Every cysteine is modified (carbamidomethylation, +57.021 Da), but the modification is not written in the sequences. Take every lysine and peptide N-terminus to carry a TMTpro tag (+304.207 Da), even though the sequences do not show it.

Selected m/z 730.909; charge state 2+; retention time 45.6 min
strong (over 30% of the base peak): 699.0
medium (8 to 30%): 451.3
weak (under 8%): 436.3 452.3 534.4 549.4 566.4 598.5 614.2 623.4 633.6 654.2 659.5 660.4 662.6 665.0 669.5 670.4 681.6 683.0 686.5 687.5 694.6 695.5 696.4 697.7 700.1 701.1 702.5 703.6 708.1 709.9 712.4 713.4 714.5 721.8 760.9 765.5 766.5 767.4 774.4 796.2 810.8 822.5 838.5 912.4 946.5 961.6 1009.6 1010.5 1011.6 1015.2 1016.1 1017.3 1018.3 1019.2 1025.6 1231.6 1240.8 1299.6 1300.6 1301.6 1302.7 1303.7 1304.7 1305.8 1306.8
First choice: MLM(+15.99)AAGDK
Estimated confidence: 85%
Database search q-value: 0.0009
Organism: Homo sapiens
Annotation: 436.3 is b1+; 451.3 is y1+; 452.3 is y1+ isotope; 696.4 is b3+; 765.5 is y5+; 766.5 is y5+ isotope; 1010.5 is b7+; 1011.6 is b7+ isotope; 1025.6 is y7+

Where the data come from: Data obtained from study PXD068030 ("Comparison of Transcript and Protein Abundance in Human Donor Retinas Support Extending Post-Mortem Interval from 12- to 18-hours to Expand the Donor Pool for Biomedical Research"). Source species: Homo sapiens. Conditions of this sample: material: retina (macular punch inferior to fovea); mixed in multiplex: post-mortem interval 12 h and 18 h, 7 donors; fraction: high pH fraction 30% acetonitrile. The peptides result from digestion with trypsin. MS instrument: Orbitrap Eclipse | fragmentation: CID. Fragment tolerance: 0.5 m/z.